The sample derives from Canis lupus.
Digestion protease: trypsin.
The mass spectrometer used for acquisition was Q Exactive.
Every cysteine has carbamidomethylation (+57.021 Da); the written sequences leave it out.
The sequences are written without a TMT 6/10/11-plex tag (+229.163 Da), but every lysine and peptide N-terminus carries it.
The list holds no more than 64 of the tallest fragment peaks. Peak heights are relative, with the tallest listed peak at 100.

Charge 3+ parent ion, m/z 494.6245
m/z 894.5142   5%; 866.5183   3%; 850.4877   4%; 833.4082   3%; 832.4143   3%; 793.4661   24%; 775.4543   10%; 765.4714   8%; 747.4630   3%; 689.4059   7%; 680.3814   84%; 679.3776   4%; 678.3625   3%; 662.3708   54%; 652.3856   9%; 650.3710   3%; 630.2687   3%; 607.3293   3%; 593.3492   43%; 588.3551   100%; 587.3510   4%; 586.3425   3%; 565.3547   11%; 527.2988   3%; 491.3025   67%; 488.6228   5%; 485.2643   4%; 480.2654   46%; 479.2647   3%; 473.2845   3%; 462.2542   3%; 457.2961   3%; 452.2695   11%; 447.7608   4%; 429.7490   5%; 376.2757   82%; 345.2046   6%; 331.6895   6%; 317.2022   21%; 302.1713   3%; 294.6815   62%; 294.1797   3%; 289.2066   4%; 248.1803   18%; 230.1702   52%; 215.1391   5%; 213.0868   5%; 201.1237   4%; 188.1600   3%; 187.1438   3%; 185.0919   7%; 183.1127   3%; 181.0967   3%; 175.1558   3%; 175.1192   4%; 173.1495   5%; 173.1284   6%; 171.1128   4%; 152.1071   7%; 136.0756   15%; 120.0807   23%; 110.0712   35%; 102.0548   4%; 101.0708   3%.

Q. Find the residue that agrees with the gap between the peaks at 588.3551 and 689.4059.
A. The gap is 101.0508, which matches threonine (T), residue mass 101.0477.

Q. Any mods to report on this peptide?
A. None to report.

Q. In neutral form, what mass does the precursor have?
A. Computed: 1480.852 Da. Method: (m/z − 1.00728) × 3.

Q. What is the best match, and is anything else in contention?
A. SYLSLTPDK - 99%

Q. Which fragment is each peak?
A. y3 588.3551, b4 680.3814, y1 376.2757, y2 491.3025, y3^2 294.6815, b4-H2O 662.3708, tag ion 230.1702, b2 480.2654, b3 593.3492, b5 793.4661, b1 317.2022, Y immonium 136.0756, a3 565.3547, a2 452.2695, b5-H2O 775.4543, a4 652.3856, a5 765.4714, int(PD-CO) 185.0919, y4 689.4059, y4^2 345.2046, int(LS-CO) 173.1284, b6 894.5142, int(LT) 215.1391, int(PD) 213.0868, precursor-H2O^3 488.6228, a1 289.2066, int(LS) 201.1237, int(LS-H2O) 183.1127, int(LT-CO) 187.1438, a6 866.5183, int(SLT) 302.1713, b2-H2O 462.2542

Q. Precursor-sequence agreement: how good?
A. The m/z should be 494.6254 in theory, so the error is -1.8 ppm.